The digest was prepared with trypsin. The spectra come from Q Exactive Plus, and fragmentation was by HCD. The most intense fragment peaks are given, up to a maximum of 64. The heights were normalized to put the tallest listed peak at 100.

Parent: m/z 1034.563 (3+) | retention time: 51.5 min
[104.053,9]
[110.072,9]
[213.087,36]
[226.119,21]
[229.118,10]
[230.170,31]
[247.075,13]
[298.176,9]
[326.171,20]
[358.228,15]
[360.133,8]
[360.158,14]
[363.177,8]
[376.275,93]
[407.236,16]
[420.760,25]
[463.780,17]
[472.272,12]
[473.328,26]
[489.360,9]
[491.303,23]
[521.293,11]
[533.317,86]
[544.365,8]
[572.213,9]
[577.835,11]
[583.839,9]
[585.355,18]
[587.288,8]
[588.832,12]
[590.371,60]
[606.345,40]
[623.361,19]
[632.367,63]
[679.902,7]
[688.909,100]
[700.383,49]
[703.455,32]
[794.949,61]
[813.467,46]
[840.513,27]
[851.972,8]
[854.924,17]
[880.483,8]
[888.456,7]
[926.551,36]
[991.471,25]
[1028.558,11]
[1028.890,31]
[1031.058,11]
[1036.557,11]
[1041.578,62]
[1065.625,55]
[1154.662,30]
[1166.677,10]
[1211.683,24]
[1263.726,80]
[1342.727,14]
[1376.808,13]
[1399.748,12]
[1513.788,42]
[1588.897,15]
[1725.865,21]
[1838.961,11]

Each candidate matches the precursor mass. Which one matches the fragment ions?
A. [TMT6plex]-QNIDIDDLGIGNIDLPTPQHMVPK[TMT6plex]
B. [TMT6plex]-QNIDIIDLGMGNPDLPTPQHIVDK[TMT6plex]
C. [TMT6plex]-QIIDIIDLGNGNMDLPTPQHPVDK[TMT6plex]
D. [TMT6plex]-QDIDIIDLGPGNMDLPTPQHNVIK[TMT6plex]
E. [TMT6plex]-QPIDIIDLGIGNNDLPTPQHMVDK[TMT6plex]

Best fit: B

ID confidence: confident
Fragment assignments: 104.053 [M immonium] | 110.072 [H immonium] | 213.087 [int(PD)] | 226.119 [int(PQ)] | 229.118 [int(ID)] | 230.170 [intact tag] | 326.171 [int(PDL)] | 358.228 [b1] | 360.133 [int(GMGN)] | 363.177 [int(PQH)] | 376.275 [y1] | 420.760 [y5++] | 472.272 [b2] | 491.303 [y2] | 533.317 [y7++] | 583.839 [y8++] | 585.355 [b3] | 590.371 [y3] | 623.361 [y9-H2O++] | 632.367 [y9++] | 679.902 [y10-H2O++] | 688.909 [y10++] | 700.383 [b4] | 703.455 [y4] | 794.949 [y12++] | 813.467 [b5] | 840.513 [y5] | 851.972 [y13++] | 880.483 [y14++] | 926.551 [b6] | 1028.558 [precursor-H2O+++] | 1028.890 [precursor-NH3+++] | 1031.058 [y17++] | 1041.578 [b7] | 1065.625 [y7] | 1154.662 [b8] | 1166.677 [y8] | 1211.683 [b9] | 1263.726 [y9] | 1342.727 [b10] | 1376.808 [y10] | 1399.748 [b11] | 1513.788 [b12] | 1588.897 [y12] | 1725.865 [b14] | 1838.961 [b15]